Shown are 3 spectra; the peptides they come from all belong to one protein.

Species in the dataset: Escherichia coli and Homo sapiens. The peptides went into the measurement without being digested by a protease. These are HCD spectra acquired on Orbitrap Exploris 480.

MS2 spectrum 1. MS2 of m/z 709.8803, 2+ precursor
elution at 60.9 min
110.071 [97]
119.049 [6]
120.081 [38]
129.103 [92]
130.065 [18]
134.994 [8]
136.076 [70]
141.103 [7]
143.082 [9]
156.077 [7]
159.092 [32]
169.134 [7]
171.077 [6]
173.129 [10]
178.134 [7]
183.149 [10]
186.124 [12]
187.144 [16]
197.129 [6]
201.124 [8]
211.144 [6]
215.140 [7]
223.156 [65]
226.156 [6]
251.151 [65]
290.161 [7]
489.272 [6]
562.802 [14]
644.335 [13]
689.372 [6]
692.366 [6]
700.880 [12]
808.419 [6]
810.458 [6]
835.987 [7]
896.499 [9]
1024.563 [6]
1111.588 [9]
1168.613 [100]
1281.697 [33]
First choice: HLGSQANRLFYL (0.99)
Fragment assignments: Imm-H at 110.071, Imm-F at 120.081, Imm-Y at 136.076, a2 at 223.156, b2 at 251.151, b3-H2O at 290.161, b9++ at 489.272, b10++ at 562.802, b11++ at 644.335, parent-H2O++ at 700.880, y7 at 896.499, y8 at 1024.563, y9 at 1111.588, y10 at 1168.613, y11 at 1281.697

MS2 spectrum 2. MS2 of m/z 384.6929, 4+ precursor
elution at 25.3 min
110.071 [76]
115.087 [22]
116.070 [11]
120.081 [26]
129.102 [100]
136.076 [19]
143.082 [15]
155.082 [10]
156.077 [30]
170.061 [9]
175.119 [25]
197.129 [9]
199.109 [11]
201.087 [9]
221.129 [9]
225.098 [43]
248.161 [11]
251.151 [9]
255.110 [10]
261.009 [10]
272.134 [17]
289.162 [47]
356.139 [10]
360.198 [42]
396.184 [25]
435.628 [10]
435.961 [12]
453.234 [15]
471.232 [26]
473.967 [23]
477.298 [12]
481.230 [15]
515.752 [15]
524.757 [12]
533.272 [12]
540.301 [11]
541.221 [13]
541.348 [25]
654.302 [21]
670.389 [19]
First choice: SHMNALHLGSQANR (0.99)
Fragment assignments: Imm-H at 110.071, y1 at 175.119, b2 at 225.098, int(LH) at 251.151, y2-NH3 at 272.134, y2 at 289.162, b3 at 356.139, y3 at 360.198, b7++ at 396.184, y4-NH3 at 471.232, b9++ at 481.230, b10-H2O++ at 515.752, b10++ at 524.757, b5 at 541.221, b6 at 654.302

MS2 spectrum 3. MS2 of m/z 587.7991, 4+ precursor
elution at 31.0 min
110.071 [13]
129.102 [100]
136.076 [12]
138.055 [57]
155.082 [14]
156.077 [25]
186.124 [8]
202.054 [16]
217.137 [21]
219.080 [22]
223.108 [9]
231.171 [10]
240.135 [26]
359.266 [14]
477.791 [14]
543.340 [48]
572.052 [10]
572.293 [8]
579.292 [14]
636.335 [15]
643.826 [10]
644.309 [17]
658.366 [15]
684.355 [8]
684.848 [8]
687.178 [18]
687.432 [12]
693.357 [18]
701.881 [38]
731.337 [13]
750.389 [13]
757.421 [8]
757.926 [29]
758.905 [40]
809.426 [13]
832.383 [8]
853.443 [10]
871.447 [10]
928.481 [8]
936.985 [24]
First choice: AM[+15.9949]EKPASTNSDDVRDEKVKVL (0.99)
Fragment assignments: b2-CH4SO at 155.082, b2 at 219.080, y2 at 231.171, y3 at 359.266, y9++ at 543.340, b6 at 644.309, y11++ at 658.366, y12++ at 701.881, b7 at 731.337, y13-NH3++ at 750.389, y13++ at 758.905, y14++ at 809.426, b8 at 832.383, y17-NH3++ at 928.481, y17++ at 936.985

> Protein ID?
Glucose-6-phosphate 1-dehydrogenase (G6PD, P11413, Homo sapiens).

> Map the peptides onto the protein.
SHMNALHLGSQANR (123-136), HLGSQANRLFYL (129-140), AMEKPASTNSDDVRDEKVKVL (272-292).

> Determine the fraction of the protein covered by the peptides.
A total of 39 of 515 residues (8%).